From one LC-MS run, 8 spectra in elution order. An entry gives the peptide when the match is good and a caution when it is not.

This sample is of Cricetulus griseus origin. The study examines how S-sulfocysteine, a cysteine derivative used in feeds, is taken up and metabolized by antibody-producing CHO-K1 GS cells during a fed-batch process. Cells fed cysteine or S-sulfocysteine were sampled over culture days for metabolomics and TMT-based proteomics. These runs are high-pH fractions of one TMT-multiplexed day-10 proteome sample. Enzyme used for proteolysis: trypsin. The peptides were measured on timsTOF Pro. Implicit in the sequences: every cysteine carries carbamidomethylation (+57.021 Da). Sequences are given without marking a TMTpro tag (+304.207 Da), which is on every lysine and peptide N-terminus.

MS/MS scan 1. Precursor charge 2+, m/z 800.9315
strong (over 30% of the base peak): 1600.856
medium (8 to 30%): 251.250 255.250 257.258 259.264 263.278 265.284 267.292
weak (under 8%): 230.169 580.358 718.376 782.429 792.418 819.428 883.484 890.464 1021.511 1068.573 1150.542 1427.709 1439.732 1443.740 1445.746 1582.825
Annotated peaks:
- y2, 580.358
- b5, 718.376
- y4, 782.429
- prec-NH3++, 792.418
- b6, 819.428
- y5, 883.484
- b7, 890.464
- b8, 1021.511
- y8, 1068.573
- b9, 1150.542
- prec, 1600.856
Call: NNGGATAMEK
Match confidence: highly likely, 90%
Calculated mass: 1599.8536 Da | Share of listed intensity explained: 40% | Cleavages seen: 6 of 9 | Order taken from the database: N1-N2, G3-A5

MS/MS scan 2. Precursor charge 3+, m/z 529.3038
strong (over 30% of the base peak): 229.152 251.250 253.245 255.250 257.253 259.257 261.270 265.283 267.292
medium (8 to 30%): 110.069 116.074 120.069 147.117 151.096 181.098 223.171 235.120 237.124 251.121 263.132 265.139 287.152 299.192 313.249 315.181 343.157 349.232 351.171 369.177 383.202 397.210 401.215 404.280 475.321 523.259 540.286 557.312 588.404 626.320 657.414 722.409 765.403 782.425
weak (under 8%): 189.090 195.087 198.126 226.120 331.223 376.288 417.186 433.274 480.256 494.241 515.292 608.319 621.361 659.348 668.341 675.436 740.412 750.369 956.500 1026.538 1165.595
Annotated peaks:
- y2, 331.223
- a1, 376.288
- y6-NH3++, 383.202
- b1, 404.280
- b2, 475.321
- y4-NH3, 540.286
- y4, 557.312
- b3, 588.404
- y5-NH3, 668.341
- b4, 675.436
- y6-NH3, 765.403
- y6, 782.425
- y10-NH3, 1165.595
Call: VALSEPQPERR
Match confidence: highly likely, 90%
Calculated mass: 1584.8908 Da | Share of listed intensity explained: 13% | Cleavages seen: 7 of 10 | Order taken from the database: P6-Q7, P8-E9

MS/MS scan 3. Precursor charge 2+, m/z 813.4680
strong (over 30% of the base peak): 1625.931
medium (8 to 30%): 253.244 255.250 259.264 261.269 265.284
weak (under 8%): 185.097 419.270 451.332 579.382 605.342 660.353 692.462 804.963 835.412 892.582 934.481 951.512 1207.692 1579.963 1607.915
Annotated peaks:
- y2, 579.382
- y3, 692.462
- prec-NH3++, 804.963
- b5, 835.412
- y5, 892.582
- b6, 934.481
- y8, 1207.692
- prec, 1625.931
Call: NADETVLQK
Match confidence: highly likely, 90%
Calculated mass: 1624.9281 Da | Share of listed intensity explained: 46% | Cleavages seen: 5 of 8 | Order taken from the database: A2-E4, Q8-K9

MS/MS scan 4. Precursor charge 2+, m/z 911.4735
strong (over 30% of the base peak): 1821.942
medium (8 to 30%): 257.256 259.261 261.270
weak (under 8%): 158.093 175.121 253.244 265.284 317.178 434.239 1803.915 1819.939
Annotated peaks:
- y1-NH3, 158.093
- y1, 175.121
- y4, 434.239
- prec, 1821.942
Call: GVLEQGWQADSATR
Match confidence: about even, 60%

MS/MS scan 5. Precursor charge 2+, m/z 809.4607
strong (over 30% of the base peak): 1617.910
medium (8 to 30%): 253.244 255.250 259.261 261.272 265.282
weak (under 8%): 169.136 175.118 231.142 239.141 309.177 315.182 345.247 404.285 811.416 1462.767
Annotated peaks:
- y1, 175.118
- b1, 404.285
- prec, 1617.910
Call: VSLESVQAEPVR
Match confidence: about even, 60%

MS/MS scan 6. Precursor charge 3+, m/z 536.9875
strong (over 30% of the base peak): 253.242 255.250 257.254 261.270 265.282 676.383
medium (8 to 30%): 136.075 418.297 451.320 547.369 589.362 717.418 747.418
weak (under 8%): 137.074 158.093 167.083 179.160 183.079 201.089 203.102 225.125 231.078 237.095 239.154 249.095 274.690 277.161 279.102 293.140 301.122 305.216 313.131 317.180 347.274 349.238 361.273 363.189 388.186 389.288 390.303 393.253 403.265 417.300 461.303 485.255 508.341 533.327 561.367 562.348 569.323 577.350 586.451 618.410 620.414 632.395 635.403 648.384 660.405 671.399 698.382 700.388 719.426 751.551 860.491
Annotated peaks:
- y2++, 274.690
- whole tag, 305.216
- a1, 390.303
- b1, 418.297
- y1, 451.320
- y3, 635.403
- a3, 648.384
- b3, 676.383
- a4, 719.426
- b4, 747.418
Call: IEEALNSPK
Match confidence: highly likely, 90%
Calculated mass: 1607.9380 Da | Share of listed intensity explained: 15% | Cleavages seen: 6 of 8 | Order taken from the database: L5-N6

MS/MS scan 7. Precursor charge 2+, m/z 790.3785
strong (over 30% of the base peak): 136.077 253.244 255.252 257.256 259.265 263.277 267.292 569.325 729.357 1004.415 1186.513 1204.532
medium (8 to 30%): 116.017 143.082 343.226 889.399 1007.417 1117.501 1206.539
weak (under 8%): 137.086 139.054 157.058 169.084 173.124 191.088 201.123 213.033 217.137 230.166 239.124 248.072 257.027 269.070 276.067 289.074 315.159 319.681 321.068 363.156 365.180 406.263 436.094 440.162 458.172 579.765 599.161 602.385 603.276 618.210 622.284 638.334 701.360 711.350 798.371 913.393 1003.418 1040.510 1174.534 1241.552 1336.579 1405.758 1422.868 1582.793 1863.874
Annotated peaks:
- immonium Y, 136.077
- int. LS, 201.123
- int. CD-CO, 248.072
- int. CD, 276.067
- int. CC, 321.068
- b1, 406.263
- int. CCD, 436.094
- b2, 569.325
- int. YCCD, 599.161
- a3, 701.360
- b3-H2O, 711.350
- b3, 729.357
- b5, 1004.415
- b6, 1117.501
- b7-H2O, 1186.513
- b7, 1204.532
Call: TYCCDLSMLI
Match confidence: almost certain, 99%
Calculated mass: 1578.7417 Da | Share of listed intensity explained: 43% | Cleavages seen: 6 of 9 | Order taken from the database: C4-D5, M8-I10

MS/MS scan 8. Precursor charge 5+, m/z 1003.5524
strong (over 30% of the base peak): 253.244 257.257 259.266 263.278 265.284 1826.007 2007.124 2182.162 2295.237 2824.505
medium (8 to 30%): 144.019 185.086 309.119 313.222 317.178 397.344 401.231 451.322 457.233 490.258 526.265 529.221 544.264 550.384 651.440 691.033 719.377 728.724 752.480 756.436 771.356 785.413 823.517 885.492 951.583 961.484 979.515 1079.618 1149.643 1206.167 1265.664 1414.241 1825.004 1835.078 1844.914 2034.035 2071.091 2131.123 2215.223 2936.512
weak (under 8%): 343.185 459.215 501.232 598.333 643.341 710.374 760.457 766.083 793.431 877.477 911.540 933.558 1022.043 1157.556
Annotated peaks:
- y1, 451.322
- y2, 550.384
- y3, 651.440
- y4, 752.480
- b5, 793.431
- y5, 823.517
- y6-H2O, 933.558
- y6, 951.583
- b7, 979.515
- y7, 1079.618
- b10, 1265.664
- b12, 1826.007
- y15, 1835.078
- b36++, 2182.162
- b21, 2824.505
Call: TGVACSVSQAQKDELILEGNDIELVSNSAALIQQATTVK
Match confidence: highly likely, 90%
Calculated mass: 5012.7162 Da | Share of listed intensity explained: 25% | Cleavages seen: 13 of 38 | Order taken from the database: T1-C5, S6-V7, S8-A10, Q11-K12, D13-D21, I22-L24, V25-I32